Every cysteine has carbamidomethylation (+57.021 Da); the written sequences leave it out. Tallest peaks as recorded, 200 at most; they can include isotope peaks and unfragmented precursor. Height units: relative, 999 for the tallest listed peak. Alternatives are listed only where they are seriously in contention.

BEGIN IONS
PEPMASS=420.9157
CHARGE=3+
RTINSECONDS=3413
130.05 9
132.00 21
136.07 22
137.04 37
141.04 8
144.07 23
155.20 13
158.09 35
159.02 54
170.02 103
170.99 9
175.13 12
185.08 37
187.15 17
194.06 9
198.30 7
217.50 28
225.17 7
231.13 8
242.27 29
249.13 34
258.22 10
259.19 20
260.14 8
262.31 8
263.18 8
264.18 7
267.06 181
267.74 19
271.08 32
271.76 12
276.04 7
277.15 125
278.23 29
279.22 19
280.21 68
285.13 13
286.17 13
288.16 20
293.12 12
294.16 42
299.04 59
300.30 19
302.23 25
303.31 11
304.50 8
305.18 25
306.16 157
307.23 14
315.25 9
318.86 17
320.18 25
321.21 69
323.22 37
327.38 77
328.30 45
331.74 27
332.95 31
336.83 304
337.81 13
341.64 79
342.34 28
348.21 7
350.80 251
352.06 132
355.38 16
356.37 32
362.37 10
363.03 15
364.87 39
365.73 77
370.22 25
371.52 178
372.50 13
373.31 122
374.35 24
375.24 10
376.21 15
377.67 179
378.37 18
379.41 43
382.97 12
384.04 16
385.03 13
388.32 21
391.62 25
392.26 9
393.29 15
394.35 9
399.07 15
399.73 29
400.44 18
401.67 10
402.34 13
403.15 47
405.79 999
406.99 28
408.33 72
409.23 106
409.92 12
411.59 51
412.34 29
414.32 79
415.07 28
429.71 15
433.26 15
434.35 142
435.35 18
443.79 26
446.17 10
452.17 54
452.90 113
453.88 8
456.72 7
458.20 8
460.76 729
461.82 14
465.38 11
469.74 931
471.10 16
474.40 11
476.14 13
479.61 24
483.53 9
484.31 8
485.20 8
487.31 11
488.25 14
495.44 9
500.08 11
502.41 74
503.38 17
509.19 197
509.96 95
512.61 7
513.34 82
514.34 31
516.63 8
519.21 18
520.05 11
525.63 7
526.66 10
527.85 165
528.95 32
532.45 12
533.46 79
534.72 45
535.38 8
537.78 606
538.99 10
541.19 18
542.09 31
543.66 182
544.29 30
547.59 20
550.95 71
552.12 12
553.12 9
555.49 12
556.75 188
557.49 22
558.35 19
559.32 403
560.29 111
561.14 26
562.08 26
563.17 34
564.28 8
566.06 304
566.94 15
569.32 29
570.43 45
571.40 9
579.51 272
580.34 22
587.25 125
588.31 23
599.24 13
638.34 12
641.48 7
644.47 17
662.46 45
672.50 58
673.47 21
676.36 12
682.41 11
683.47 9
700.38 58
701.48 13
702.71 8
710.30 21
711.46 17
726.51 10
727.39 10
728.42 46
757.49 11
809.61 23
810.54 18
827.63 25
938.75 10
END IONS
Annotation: y7++ at 469.74, y7-H2O++ at 460.76, y8++ at 537.78, y4++ at 267.06, b2-NH3+ at 306.16, y3+ at 434.35, y4+ at 533.46, y2+ at 321.21, b3+ at 452.17, b5+ at 728.42, y5+ at 662.46, b2+ at 323.22, y1+ at 185.08, y3+ isotope at 435.35
Top hit: WK(+8.01)EFEVIK(+8.01)R(+10.01)
Certainty: 0.99
Close rivals: nothing close
Modifications: a heavy SILAC label on K2, a heavy SILAC label on K8 and a heavy SILAC label on R9 | Formula: C41[13C]18H91N7[15N]8O14 | Precursor mass error: +1.3 ppm | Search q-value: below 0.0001 | Protein: DUF2188 domain-containing protein (NWMN_2406, A0A0H3KIU5) | Position in protein: 36-44 | Organism: Staphylococcus aureus | Precursor neutral mass: 1259.725 Da | Order not shown by the fragments: none

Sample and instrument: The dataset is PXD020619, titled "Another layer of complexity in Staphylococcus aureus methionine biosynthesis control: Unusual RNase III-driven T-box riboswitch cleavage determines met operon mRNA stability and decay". The specimen is from Staphylococcus aureus subsp. aureus str. Newman. The protease here was trypsin. Fragmentation by CID. Expect fragment mass errors of up to 0.5 m/z.